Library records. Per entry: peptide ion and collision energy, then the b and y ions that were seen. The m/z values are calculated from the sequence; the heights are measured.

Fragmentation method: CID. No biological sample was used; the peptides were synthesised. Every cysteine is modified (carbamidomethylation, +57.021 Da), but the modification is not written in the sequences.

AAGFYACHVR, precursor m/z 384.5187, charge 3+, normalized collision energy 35
805.377 0.001 y6+
741.302 0.001 b7+
642.314 0.003 y5+
581.272 0.001 b6+
571.277 0.003 y4+
540.756 0.102 y9++
510.235 0.002 b5+
505.237 1.000 y8++
489.219 0.001 b9++
411.246 0.003 y3+
403.192 0.065 y6++
347.171 0.007 b4+
321.661 0.007 y5++
286.142 0.002 y4++
274.187 0.001 y2+
206.127 0.001 y3++
200.103 0.005 b3+
175.119 0.002 y1+
143.081 0.055 b2+

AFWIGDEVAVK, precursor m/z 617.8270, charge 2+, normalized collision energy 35
1088.541 0.185 b10+
1016.541 0.293 y9+
989.473 0.077 b9+
918.436 0.072 b8+
830.462 0.352 y8+
819.367 0.020 b7+
717.378 1.000 y7+
690.325 0.013 b6+
660.356 0.102 y6+
582.308 0.030 y10++
575.298 0.087 b5+
545.329 0.026 y5+
518.276 0.331 b4+
508.774 0.565 y9++
416.287 0.024 y4+
405.192 0.404 b3+
359.193 0.003 y7++
330.682 0.001 y6++
317.218 0.047 y3+
273.168 0.024 y5++
246.181 0.040 y2+
219.113 0.053 b2+

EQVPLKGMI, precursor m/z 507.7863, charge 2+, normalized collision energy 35
885.523 0.005 y8+
883.471 0.064 b8+
757.464 0.105 y7+
752.430 0.008 b7+
695.409 0.009 b6+
658.396 1.000 y6+
567.314 0.006 b5+
561.343 0.021 y5+
454.230 0.012 b4+
448.259 0.070 y4+
443.265 0.011 y8++
442.239 0.047 b8++
379.236 0.037 y7++
357.177 0.084 b3+
348.208 0.003 b6++
329.701 0.086 y6++
320.164 0.033 y3+
281.175 0.005 y5++
263.142 0.012 y2+
258.108 0.054 b2+

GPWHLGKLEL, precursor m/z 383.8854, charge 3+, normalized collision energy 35
889.504 0.001 b8+
809.488 0.003 y7+
776.420 0.005 b7+
672.429 0.066 y6+
648.325 0.003 b6+
591.304 0.009 b5+
559.345 0.079 y5+
546.814 0.043 y9++
509.777 0.191 b9++
502.324 0.008 y4+
498.287 1.000 y8++
478.220 0.054 b4+
445.256 0.021 b8++
405.248 0.084 y7++
388.714 0.004 b7++
374.229 0.037 y3+
341.161 0.011 b3+
336.718 0.080 y6++
296.156 0.026 b5++
280.176 0.003 y5++
261.145 0.006 y2+
239.614 0.027 b4++
155.081 0.073 b2+
132.102 0.031 y1+

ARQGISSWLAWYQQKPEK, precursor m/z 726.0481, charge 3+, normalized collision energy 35
1803.929 0.001 b15+
1675.834 0.012 b14+
1563.795 0.001 y12+
1547.775 0.023 b13+
1476.763 0.003 y11+
1419.717 0.060 b12+
1290.684 0.070 y10+
1256.653 0.219 b11+
1177.600 0.422 y9+
1106.563 0.506 y8+
1070.574 0.795 b10+
999.537 0.419 b9+
974.999 0.040 y16++
920.484 1.000 y7+
902.468 0.203 b15++
886.453 0.621 b8+
882.459 0.066 y14++
825.917 0.037 y13++
782.401 0.072 y12++
774.391 0.151 b13++
757.420 0.423 y6+
710.362 0.232 b12++
700.374 0.330 b7+
645.846 0.145 y10++
629.362 0.485 y5+
628.830 0.087 b11++
613.342 0.310 b6+
589.304 0.427 y9++
553.785 0.225 y8++
526.310 0.234 b5+
501.303 0.315 y4+
500.272 0.212 b9++
460.745 0.247 y7++
443.730 0.111 b8++
413.226 0.059 b4+
379.214 0.044 y6++
373.208 0.593 y3+
356.204 0.064 b3+
315.184 0.015 y5++
307.174 0.011 b6++
276.155 0.066 y2+
251.155 0.015 y4++
228.146 0.031 b2+

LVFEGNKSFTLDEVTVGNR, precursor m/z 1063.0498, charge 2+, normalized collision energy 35
1950.981 0.070 b18+
1836.938 0.013 b17+
1779.916 0.090 b16+
1765.871 0.030 y16+
1680.848 0.034 b15+
1636.829 0.174 y15+
1579.807 0.182 y14+
1579.800 0.182 b14+
1480.732 0.090 b13+
1465.765 0.141 y13+
1351.689 0.345 b12+
1337.670 1.000 y12+
1250.638 0.459 y11+
1236.662 0.085 b11+
1123.578 0.056 b10+
1103.569 0.391 y10+
1022.531 0.302 b9+
1002.521 0.277 y9+
956.974 0.889 y17++
890.462 0.096 b16++
889.437 0.357 y8+
883.439 0.082 y16++
875.462 0.177 b8+
818.918 0.374 y15++
790.407 0.058 y14++
790.404 0.058 b14++
788.430 0.109 b7+
774.410 0.527 y7+
733.386 0.063 y13++
676.348 0.048 b12++
669.338 0.010 y12++
660.335 0.045 b6+
645.368 0.170 y6+
625.822 0.028 y11++
552.288 0.014 y10++
546.299 0.239 y5+
546.292 0.239 b5+
489.271 0.014 b4+
445.252 0.057 y4+
360.228 0.007 b3+
346.183 0.085 y3+

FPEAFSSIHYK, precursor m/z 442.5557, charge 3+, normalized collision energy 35
1081.531 0.001 y9+
1016.484 0.003 b9+
952.489 0.032 y8+
881.452 0.023 y7+
879.425 0.005 b8+
766.341 0.021 b7+
734.383 0.068 y6+
679.309 0.023 b6+
647.351 0.081 y5+
592.277 0.060 b5+
590.277 1.000 b10++
589.796 1.000 y10++
560.319 0.064 y4+
541.269 0.277 y9++
476.748 0.054 y8++
447.235 0.036 y3+
445.208 0.004 b4+
441.229 0.001 y7++
374.171 0.060 b3+
367.695 0.047 y6++
324.179 0.065 y5++
310.176 0.286 y2+
280.663 0.017 y4++
245.128 0.077 b2+
224.121 0.029 y3++
147.113 0.089 y1+

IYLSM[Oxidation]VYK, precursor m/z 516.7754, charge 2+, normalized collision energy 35
919.459 0.101 y7+
886.438 0.047 b7+
756.396 1.000 y6+
723.375 0.029 b6+
643.312 0.216 y5+
624.306 0.011 b5+
556.280 0.018 y4+
477.271 0.011 b4+
460.233 0.020 y7++
409.245 0.019 y3+
390.239 0.064 b3+
378.702 0.011 y6++
310.176 0.028 y2+
278.644 0.003 y4++
277.155 0.358 b2+
147.113 0.003 y1+

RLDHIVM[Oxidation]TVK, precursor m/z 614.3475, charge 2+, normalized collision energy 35
1081.582 0.440 b9+
1071.587 0.036 y9+
982.514 0.094 b8+
958.503 0.095 y8+
881.466 0.121 b7+
843.476 0.721 y7+
734.431 0.371 b6+
706.417 0.097 y6+
635.362 0.639 b5+
593.333 0.509 y5+
541.295 0.195 b9++
536.297 0.678 y9++
522.278 0.113 b4+
494.264 0.187 y4+
491.761 0.411 b8++
479.755 0.562 y8++
441.237 0.270 b7++
385.219 1.000 b3+
367.719 0.071 b6++
353.712 0.006 y6++
347.229 0.091 y3+
318.185 0.033 b5++
297.170 0.005 y5++
270.192 0.057 b2+
246.181 0.045 y2+